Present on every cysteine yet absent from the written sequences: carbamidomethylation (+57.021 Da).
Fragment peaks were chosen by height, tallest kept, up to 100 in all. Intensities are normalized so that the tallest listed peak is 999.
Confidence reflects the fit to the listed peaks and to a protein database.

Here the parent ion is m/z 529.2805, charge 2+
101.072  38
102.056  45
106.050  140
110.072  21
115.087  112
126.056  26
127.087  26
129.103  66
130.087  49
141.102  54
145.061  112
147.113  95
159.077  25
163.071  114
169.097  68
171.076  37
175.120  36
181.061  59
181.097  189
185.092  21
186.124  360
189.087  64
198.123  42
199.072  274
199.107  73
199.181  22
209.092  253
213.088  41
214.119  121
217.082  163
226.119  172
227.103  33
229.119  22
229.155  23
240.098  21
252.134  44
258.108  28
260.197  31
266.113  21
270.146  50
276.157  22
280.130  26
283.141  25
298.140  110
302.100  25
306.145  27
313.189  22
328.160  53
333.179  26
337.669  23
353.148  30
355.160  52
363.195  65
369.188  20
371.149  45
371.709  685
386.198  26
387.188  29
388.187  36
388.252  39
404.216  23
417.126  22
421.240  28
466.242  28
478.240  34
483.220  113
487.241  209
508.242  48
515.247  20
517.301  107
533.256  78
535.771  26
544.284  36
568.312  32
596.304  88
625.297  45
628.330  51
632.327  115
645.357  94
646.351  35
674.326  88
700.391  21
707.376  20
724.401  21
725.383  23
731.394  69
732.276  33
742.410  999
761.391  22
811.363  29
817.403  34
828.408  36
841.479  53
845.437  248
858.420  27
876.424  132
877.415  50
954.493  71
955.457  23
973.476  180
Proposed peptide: ESVPQEQLK
Certainty: 99%
Also possible: n/a
Chemical formula: C45H76N12O17 | Calculated monoisotopic mass: 1056.5451 Da | Bonds covered: 7 of 8 | From protein: Microtubule associated protein 1A (MAP1A, A0A8V0X6D0) | Organism: Gallus gallus | Measured neutral mass: 1056.546 Da | Order not shown by the fragments: E1-S2
Matched peaks:
101.072: imm(Q)
102.056: a(1)
129.103: y(1)-H2O
130.087: y(1)-NH3
147.113: y(1)
189.087: a(2)
199.072: b(2)-H2O
217.082: b(2)
260.197: y(2)
298.140: b(3)-H2O
355.160: int(PQE)
363.195: y(6)-NH3²⁺
371.709: y(6)²⁺
388.252: y(3)
421.240: y(7)²⁺
483.220: int(PQEQ)
517.301: y(4)
596.304: int(PQEQL)
628.330: y(5)-NH3
645.357: y(5)
724.401: y(6)-H2O
725.383: y(6)-NH3
742.410: y(6)
841.479: y(7)

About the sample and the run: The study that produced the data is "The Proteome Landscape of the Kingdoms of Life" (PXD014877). Experimental condition: organism: Gallus gallus; fraction: high-pH fraction 7. Proteolysis was carried out with trypsin. Run on Q Exactive, fragmented with HCD.